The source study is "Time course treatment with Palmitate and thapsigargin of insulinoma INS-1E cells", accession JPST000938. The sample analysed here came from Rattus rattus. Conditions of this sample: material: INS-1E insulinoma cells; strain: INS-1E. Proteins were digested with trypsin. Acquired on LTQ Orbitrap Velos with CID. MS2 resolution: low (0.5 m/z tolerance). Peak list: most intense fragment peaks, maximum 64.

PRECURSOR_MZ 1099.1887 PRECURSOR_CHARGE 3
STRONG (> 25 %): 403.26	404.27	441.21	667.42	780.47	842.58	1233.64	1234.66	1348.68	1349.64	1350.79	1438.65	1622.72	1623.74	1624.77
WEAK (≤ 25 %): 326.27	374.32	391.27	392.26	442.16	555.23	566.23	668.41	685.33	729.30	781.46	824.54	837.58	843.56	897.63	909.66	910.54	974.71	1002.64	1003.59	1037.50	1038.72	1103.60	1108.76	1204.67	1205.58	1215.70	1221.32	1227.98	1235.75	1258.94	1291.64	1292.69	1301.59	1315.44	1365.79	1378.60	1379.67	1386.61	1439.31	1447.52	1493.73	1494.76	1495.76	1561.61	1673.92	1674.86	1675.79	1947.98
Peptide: (+304.21)-SYSSIC(+57.02)TTSSDEPDLDPVQELTYDLR (99%)
Mods: an iTRAQ 8-plex tag on the N-terminus and carbamidomethylation on C6
Chemical formula: C133[13C]7H219N34[15N]O54S
Calculated monoisotopic mass: 3294.5393 Da
Mass error: +1.5 ppm
Explained intensity: 80%
Bonds covered: 19 of 25
Measured neutral mass: 3294.544 Da
Annotated peaks:
| m/z | ion |
|---|---|
| 1622.72 | b12 |
| 1233.64 | y10 |
| 403.26 | y3 |
| 1234.66 | y10 isotope |
| 1348.68 | y11 |
| 1623.74 | b12 isotope |
| 1349.64 | y11 isotope |
| 1438.65 | b23-H2O++ |
| 667.42 | y5 |
| 404.27 | y3 isotope |
| 842.58 | b5 |
| 780.47 | y6 |
| 1204.67 | b8 |
| 1673.92 | y14 |
| 1002.64 | b6 |
| 392.26 | b1 |
| 1037.50 | y8 |
| 1674.86 | y14 isotope |
| 1493.73 | b11 |
| 566.23 | y4 |
| 1205.58 | b8 isotope |
| 843.56 | b5 isotope |
| 1494.76 | b11 isotope |
| 1292.69 | b9 isotope |
| 1291.64 | b9 |
| 781.46 | y6 isotope |
| 1561.61 | b25++ |
| 1003.59 | b6 isotope |
| 1365.79 | b22++ |
| 1315.44 | b21++ |
| 668.41 | y5 isotope |
| 1378.60 | b10 |
| 1103.60 | b7 |
| 1258.94 | b20++ |
| 837.58 | y14++ |
| 1227.98 | y21++ |
| 824.54 | b5-H2O |
| 974.71 | b15++ |
| 555.23 | b2 |
| 729.30 | b4 |
| 1447.52 | b23++ |
| 1947.98 | b15 |
| 1379.67 | b10 isotope |
| 1215.70 | y10-H2O |